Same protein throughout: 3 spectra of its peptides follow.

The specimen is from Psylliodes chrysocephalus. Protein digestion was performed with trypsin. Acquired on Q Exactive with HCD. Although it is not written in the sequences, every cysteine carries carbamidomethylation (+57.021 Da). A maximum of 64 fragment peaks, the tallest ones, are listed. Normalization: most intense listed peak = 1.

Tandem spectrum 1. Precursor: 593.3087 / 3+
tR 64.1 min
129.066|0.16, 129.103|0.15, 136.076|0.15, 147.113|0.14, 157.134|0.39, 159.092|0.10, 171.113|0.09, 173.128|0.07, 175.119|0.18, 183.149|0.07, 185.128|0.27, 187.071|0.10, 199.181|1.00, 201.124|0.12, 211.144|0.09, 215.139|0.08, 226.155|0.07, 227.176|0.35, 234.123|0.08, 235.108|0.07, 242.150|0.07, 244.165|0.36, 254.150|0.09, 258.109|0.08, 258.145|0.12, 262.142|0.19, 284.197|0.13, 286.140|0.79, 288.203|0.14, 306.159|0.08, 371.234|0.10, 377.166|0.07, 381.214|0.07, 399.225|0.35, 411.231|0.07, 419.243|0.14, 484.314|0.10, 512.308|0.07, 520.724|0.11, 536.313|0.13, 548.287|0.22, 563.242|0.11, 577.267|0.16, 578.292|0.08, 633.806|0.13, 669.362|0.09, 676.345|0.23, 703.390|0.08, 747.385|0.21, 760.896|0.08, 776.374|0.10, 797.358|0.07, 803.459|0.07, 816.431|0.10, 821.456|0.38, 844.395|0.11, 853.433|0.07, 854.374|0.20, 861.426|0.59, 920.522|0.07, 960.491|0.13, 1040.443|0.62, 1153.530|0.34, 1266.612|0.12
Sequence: ILDGLLLGEGPHWDDK [99%]
What each peak is:
129.066|0.16 [?], 129.103|0.15 [y1-H2O], 136.076|0.15 [?], 147.113|0.14 [y1], 157.134|0.39 [?], 159.092|0.10 [W immonium], 171.113|0.09 [?], 173.128|0.07 [?], 175.119|0.18 [?], 183.149|0.07 [?], 185.128|0.27 [?], 187.071|0.10 [?], 199.181|1.00 [a2], 201.124|0.12 [?], 211.144|0.09 [?], 215.139|0.08 [?], 226.155|0.07 [?], 227.176|0.35 [b2], 234.123|0.08 [?], 235.108|0.07 [?], 242.150|0.07 [?], 244.165|0.36 [?], 254.150|0.09 [?], 258.109|0.08 [?], 258.145|0.12 [?], 262.142|0.19 [y2], 284.197|0.13 [internal-GLL], 286.140|0.79 [internal-LDG], 288.203|0.14 [?], 306.159|0.08 [?], 371.234|0.10 [?], 377.166|0.07 [y3], 381.214|0.07 [b4-H2O], 399.225|0.35 [b4], 411.231|0.07 [?], 419.243|0.14 [?], 484.314|0.10 [a5], 512.308|0.07 [b5], 520.724|0.11 [y9^2], 536.313|0.13 [?], 548.287|0.22 [?], 563.242|0.11 [y4], 577.267|0.16 [y10^2], 578.292|0.08 [?], 633.806|0.13 [y11^2], 669.362|0.09 [?], 676.345|0.23 [?], 703.390|0.08 [?], 747.385|0.21 [?], 760.896|0.08 [?], 776.374|0.10 [y14^2], 797.358|0.07 [y6], 803.459|0.07 [?], 816.431|0.10 [?], 821.456|0.38 [?], 844.395|0.11 [?], 853.433|0.07 [?], 854.374|0.20 [y7], 861.426|0.59 [?], 920.522|0.07 [?], 960.491|0.13 [?], 1040.443|0.62 [y9], 1153.530|0.34 [y10], 1266.612|0.12 [y11]

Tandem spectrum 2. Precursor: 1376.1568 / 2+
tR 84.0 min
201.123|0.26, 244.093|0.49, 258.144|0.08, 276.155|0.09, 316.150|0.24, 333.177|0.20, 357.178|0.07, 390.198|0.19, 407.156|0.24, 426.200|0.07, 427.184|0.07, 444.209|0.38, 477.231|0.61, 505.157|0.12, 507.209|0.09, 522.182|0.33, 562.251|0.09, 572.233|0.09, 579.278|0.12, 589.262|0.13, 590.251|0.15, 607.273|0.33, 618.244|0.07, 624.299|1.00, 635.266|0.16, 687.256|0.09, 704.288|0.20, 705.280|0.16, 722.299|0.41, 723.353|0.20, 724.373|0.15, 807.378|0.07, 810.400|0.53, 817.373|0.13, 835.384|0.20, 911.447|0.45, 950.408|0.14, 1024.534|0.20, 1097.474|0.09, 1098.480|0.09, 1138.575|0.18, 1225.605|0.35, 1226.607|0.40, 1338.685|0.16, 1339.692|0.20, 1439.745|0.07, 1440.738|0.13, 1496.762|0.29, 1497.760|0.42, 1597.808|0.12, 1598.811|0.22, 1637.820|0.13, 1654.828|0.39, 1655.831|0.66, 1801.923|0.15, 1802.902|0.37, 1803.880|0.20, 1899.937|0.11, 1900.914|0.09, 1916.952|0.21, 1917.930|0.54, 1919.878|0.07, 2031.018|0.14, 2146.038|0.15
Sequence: SLDQYDIDFGTGTLSNLTSVFSNEK [99%]
What each peak is:
201.123|0.26 [b2], 244.093|0.49 [internal-DQ], 258.144|0.08 [y2-H2O], 276.155|0.09 [y2], 316.150|0.24 [b3], 333.177|0.20 [?], 357.178|0.07 [internal-LDQ], 390.198|0.19 [y3], 407.156|0.24 [internal-DQY], 426.200|0.07 [b4-H2O], 427.184|0.07 [b4-NH3], 444.209|0.38 [b4], 477.231|0.61 [y4], 505.157|0.12 [?], 507.209|0.09 [internal-YDID], 522.182|0.33 [internal-DQYD], 562.251|0.09 [?], 572.233|0.09 [?], 579.278|0.12 [a5], 589.262|0.13 [b5-H2O], 590.251|0.15 [b5-NH3], 607.273|0.33 [b5], 618.244|0.07 [?], 624.299|1.00 [y5], 635.266|0.16 [?], 687.256|0.09 [?], 704.288|0.20 [b6-H2O], 705.280|0.16 [b6-NH3], 722.299|0.41 [b6], 723.353|0.20 [?], 724.373|0.15 [?], 807.378|0.07 [?], 810.400|0.53 [y7], 817.373|0.13 [b7-H2O], 835.384|0.20 [b7], 911.447|0.45 [y8], 950.408|0.14 [b8], 1024.534|0.20 [y9], 1097.474|0.09 [b9], 1098.480|0.09 [b9 13C], 1138.575|0.18 [y10], 1225.605|0.35 [y11], 1226.607|0.40 [y11 13C], 1338.685|0.16 [y12], 1339.692|0.20 [y12 13C], 1439.745|0.07 [y13], 1440.738|0.13 [?], 1496.762|0.29 [y14], 1497.760|0.42 [y14 13C], 1597.808|0.12 [y15], 1598.811|0.22 [y15 13C], 1637.820|0.13 [?], 1654.828|0.39 [y16], 1655.831|0.66 [y16 13C], 1801.923|0.15 [?], 1802.902|0.37 [?], 1803.880|0.20 [?], 1899.937|0.11 [?], 1900.914|0.09 [?], 1916.952|0.21 [?], 1917.930|0.54 [?], 1919.878|0.07 [?], 2031.018|0.14 [?], 2146.038|0.15 [?]

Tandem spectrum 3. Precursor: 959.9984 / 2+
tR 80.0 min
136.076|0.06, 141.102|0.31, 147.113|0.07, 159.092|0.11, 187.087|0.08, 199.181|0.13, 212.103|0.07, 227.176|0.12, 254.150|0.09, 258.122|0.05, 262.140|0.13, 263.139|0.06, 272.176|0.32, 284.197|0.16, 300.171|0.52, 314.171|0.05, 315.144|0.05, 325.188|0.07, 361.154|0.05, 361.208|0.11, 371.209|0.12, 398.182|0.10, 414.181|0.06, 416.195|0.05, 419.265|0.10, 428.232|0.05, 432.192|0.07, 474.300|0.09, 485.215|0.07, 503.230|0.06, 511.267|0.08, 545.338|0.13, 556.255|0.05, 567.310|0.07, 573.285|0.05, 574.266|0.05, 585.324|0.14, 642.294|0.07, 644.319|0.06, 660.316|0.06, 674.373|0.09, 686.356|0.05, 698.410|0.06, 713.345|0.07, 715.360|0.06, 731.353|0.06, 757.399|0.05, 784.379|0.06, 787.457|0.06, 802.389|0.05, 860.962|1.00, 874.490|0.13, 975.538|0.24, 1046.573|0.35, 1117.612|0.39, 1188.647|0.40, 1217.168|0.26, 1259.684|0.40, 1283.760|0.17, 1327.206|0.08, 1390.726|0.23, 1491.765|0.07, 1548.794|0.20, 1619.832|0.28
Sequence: IWAGTMAAAATSLEALVDK [99%]
What each peak is:
136.076|0.06 [?], 141.102|0.31 [?], 147.113|0.07 [y1], 159.092|0.11 [W immonium], 187.087|0.08 [?], 199.181|0.13 [?], 212.103|0.07 [?], 227.176|0.12 [?], 254.150|0.09 [?], 258.122|0.05 [internal-WA], 262.140|0.13 [y2], 263.139|0.06 [?], 272.176|0.32 [a2], 284.197|0.16 [internal-ALV], 300.171|0.52 [b2], 314.171|0.05 [internal-LEA], 315.144|0.05 [internal-WAG], 325.188|0.07 [?], 361.154|0.05 [internal-AGTM], 361.208|0.11 [y3], 371.209|0.12 [b3], 398.182|0.10 [?], 414.181|0.06 [?], 416.195|0.05 [internal-WAGT], 419.265|0.10 [?], 428.232|0.05 [b4], 432.192|0.07 [?], 474.300|0.09 [?], 485.215|0.07 [?], 503.230|0.06 [?], 511.267|0.08 [b5-H2O], 545.338|0.13 [?], 556.255|0.05 [?], 567.310|0.07 [?], 573.285|0.05 [?], 574.266|0.05 [?], 585.324|0.14 [?], 642.294|0.07 [?], 644.319|0.06 [?], 660.316|0.06 [b6], 674.373|0.09 [y6], 686.356|0.05 [?], 698.410|0.06 [?], 713.345|0.07 [b7-H2O], 715.360|0.06 [?], 731.353|0.06 [b7], 757.399|0.05 [?], 784.379|0.06 [b8-H2O], 787.457|0.06 [y7], 802.389|0.05 [b8], 860.962|1.00 [?], 874.490|0.13 [y8], 975.538|0.24 [y9], 1046.573|0.35 [y10], 1117.612|0.39 [y11], 1188.647|0.40 [y12], 1217.168|0.26 [?], 1259.684|0.40 [y13], 1283.760|0.17 [?], 1327.206|0.08 [?], 1390.726|0.23 [y14], 1491.765|0.07 [y15], 1548.794|0.20 [y16], 1619.832|0.28 [y17]

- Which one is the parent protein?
  Regucalcin (PSYICH_LOCUS8466, A0A9P0CXQ7).

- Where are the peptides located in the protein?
  ILDGLLLGEGPHWDDK (8-23), IWAGTMAAAATSLEALVDK (118-136), SLDQYDIDFGTGTLSNLTSVFSNEK (179-203).

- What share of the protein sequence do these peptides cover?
  60 of 305 amino acid residues (20%).